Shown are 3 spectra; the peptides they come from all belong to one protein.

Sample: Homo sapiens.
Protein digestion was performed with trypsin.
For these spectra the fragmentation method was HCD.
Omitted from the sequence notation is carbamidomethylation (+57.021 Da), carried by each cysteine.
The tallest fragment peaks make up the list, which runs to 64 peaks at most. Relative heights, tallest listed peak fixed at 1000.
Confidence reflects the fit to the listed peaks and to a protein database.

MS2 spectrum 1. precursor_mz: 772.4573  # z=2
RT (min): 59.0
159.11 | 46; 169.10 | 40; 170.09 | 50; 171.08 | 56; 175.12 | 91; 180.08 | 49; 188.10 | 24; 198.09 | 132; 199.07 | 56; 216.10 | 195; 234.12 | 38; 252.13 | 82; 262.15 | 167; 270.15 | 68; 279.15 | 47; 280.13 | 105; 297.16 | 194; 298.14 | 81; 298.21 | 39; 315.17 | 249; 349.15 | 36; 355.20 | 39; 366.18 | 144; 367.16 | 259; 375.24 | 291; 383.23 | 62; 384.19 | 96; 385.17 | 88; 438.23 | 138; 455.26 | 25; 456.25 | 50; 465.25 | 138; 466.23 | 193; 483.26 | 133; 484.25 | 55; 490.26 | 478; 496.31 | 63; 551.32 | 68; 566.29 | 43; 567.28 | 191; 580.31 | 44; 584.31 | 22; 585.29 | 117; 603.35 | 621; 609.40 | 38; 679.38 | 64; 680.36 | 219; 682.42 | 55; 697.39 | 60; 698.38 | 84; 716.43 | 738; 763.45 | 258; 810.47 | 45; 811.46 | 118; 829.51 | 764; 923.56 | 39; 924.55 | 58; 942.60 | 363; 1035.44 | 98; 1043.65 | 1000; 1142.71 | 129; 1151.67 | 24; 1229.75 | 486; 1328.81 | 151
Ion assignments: y1 at 175.12, y2 at 262.15, y3 at 375.24, y4 at 490.26, y5 at 603.35, y6 at 716.43, y7 at 829.51, y8 at 942.60, y9 at 1043.65, y10 at 1142.71, y11 at 1229.75, y12 at 1328.81, b2 at 216.10, b3 at 315.17, b2-H2O at 198.09, b2-NH3 at 199.07, b3-H2O at 297.16, b3-NH3 at 298.14, b4-H2O at 384.19, b4-NH3 at 385.17, b5-H2O at 483.26, b6-H2O at 584.31, b6-NH3 at 585.29, b7-H2O at 697.39, b7-NH3 at 698.38, b8-H2O at 810.47, b8-NH3 at 811.46, b9-H2O at 923.56, b9-NH3 at 924.55, b11-H2O at 1151.67, a2 at 188.10, precursor-H2O²⁺ at 763.45
ID: QSVSVTLLILDISR
How sure: 99%

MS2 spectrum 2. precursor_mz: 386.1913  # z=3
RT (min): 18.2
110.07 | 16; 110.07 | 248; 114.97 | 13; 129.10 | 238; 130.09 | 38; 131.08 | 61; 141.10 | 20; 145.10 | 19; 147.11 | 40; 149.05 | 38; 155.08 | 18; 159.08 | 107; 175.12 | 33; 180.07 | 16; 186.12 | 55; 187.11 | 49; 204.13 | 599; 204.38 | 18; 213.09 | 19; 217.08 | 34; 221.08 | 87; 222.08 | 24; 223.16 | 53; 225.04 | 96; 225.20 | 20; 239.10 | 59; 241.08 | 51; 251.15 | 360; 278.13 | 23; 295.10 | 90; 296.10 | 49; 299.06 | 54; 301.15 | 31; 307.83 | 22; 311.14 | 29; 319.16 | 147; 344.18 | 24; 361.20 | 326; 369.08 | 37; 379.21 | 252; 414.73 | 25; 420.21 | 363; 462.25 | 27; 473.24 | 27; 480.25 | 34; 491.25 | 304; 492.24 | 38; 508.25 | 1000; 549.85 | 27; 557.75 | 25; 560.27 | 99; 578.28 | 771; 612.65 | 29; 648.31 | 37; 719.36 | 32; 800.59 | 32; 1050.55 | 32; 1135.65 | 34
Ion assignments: y1 at 147.11, y2 at 204.13, y3 at 319.16, y4 at 420.21, y5 at 491.25, y6 at 578.28, b2 at 251.15, b3 at 379.21, b4 at 508.25, y1-H2O at 129.10, y1-NH3 at 130.09, y2-H2O at 186.12, y2-NH3 at 187.11, y3-H2O at 301.15, y5-H2O at 473.24, y6-H2O at 560.27, b3-H2O at 361.20, b6-H2O at 648.31, a2 at 223.16, internal AS-CO at 131.08, internal AS at 159.08, internal TD at 217.08, imm. H at 110.07
ID: HLQEASATDGK
How sure: 99%

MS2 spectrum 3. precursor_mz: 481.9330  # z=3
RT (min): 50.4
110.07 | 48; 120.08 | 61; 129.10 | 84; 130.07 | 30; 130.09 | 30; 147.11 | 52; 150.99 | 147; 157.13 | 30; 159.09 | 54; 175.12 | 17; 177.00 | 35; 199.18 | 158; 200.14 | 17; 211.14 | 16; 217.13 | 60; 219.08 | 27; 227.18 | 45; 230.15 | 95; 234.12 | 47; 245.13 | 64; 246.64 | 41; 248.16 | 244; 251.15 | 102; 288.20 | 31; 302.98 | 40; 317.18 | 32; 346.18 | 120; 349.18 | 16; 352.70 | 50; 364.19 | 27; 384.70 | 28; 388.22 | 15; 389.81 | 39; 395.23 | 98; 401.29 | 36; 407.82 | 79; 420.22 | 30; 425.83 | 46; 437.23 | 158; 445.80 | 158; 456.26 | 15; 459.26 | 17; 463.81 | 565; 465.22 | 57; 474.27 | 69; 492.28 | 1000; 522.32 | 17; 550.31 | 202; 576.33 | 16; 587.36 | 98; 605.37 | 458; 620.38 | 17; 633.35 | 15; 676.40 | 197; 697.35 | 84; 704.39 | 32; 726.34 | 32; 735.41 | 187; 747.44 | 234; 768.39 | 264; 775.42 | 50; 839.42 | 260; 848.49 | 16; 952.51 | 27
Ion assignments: y1 at 147.11, y2 at 248.16, y3 at 395.23, y4 at 492.28, y4²⁺ at 246.64, y5 at 605.37, y6 at 676.40, y7 at 747.44, b2 at 251.15, b3 at 437.23, b4 at 550.31, b5 at 697.35, b5²⁺ at 349.18, b6 at 768.39, b6²⁺ at 384.70, b7 at 839.42, b7²⁺ at 420.22, b8 at 952.51, y1-H2O at 129.10, y1-NH3 at 130.09, y2-H2O at 230.15, y4-H2O at 474.27, y5-H2O at 587.36, b5-CH4SO at 633.35, b6-CH4SO at 704.39, b7-CH4SO at 775.42, a4 at 522.32, internal LP at 211.14, internal PF-CO at 217.13, internal M[Oxidation]A at 219.08, internal PF at 245.13, internal PFT at 346.18, internal LPFT at 459.26, imm. H at 110.07, imm. F at 120.08, imm. W at 159.09
ID: IHWLM[Oxidation]AALPFTK
How sure: 99%

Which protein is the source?
Protein GPR107 (GPR107, Q5VW38).

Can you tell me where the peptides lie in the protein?
QSVSVTLLILDISR (114-127), IHWLMAALPFTK (294-305), HLQEASATDGK (425-435).

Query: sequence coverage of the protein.
They account for 37 of the protein's 600 residues (6%).